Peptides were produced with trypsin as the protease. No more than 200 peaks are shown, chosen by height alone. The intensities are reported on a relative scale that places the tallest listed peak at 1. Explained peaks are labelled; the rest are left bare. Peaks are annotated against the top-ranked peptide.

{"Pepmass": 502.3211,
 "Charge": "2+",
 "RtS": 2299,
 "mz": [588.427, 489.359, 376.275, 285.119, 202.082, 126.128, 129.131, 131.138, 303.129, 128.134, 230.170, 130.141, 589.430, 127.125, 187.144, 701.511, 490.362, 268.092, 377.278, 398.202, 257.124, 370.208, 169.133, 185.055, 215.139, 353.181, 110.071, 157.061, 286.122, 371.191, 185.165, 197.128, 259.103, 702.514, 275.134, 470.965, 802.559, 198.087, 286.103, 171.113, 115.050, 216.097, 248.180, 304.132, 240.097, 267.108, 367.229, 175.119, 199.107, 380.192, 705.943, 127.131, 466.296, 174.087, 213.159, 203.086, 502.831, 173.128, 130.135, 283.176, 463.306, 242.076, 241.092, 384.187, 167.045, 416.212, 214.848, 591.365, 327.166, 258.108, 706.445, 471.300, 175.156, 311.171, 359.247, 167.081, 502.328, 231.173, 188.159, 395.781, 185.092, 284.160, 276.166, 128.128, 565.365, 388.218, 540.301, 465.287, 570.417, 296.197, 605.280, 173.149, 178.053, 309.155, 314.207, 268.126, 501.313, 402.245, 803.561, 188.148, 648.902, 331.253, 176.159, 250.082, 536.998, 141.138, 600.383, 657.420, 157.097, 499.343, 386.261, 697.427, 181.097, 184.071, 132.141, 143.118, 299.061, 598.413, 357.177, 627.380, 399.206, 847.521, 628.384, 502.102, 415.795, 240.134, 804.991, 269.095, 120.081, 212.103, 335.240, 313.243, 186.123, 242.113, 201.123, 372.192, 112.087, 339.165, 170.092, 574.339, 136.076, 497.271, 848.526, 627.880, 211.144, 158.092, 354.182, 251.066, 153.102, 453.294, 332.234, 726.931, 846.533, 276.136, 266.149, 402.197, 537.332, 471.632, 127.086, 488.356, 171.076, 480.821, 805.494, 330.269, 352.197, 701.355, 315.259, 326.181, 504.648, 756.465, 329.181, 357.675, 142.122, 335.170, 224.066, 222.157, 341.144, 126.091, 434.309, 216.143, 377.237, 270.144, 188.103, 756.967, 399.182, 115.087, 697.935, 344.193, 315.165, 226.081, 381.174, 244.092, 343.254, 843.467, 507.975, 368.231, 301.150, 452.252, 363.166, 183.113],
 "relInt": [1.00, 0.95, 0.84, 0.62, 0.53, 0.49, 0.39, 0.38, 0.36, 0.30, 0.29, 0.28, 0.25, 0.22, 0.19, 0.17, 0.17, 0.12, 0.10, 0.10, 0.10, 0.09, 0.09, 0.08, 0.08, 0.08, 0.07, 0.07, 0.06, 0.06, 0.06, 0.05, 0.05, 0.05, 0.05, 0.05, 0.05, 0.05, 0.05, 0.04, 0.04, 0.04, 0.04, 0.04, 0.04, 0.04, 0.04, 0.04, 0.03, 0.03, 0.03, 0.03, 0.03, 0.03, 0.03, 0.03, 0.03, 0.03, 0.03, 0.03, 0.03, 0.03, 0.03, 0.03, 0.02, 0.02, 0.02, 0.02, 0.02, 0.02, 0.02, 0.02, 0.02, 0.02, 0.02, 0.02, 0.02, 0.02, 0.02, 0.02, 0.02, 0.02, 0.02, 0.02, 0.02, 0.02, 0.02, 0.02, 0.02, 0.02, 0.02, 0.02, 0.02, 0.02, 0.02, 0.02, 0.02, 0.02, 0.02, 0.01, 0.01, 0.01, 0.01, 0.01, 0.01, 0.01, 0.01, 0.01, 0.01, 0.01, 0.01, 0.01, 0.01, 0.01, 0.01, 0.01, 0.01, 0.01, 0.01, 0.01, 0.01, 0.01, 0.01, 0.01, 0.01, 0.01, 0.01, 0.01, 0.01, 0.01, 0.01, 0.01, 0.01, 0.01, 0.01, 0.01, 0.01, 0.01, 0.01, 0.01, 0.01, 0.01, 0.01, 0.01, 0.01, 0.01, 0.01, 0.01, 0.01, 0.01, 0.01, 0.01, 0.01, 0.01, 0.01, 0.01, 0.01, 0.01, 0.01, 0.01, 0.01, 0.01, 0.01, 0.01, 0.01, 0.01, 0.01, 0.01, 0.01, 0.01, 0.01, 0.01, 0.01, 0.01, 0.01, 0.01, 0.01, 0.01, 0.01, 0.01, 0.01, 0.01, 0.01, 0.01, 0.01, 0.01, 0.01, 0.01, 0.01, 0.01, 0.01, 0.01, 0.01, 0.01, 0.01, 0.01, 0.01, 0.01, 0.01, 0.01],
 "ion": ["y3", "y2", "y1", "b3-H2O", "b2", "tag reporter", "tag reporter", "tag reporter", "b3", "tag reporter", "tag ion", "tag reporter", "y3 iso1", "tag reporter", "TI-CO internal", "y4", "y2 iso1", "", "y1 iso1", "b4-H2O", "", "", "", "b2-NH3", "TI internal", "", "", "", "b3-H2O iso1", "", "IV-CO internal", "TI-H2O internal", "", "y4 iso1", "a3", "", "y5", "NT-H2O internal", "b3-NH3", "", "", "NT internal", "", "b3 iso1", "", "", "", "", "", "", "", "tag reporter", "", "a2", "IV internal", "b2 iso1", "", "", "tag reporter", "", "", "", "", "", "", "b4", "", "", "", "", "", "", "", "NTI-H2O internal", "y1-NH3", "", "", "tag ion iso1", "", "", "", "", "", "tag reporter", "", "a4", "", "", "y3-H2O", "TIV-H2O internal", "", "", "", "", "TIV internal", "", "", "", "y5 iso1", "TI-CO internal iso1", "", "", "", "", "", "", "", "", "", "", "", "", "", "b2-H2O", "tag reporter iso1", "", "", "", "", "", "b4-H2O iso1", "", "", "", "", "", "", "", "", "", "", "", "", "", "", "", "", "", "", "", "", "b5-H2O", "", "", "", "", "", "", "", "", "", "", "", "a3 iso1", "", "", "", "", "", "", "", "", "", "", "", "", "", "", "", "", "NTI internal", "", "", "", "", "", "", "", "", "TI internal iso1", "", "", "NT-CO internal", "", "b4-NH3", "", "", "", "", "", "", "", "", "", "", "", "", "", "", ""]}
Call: SNTIVLK(+229.16) (very likely)
Modified residues: a TMT 6/10/11-plex tag on K7; Monoisotopic mass: 1002.6276 Da; Backbone bonds with an ion: 5 of 6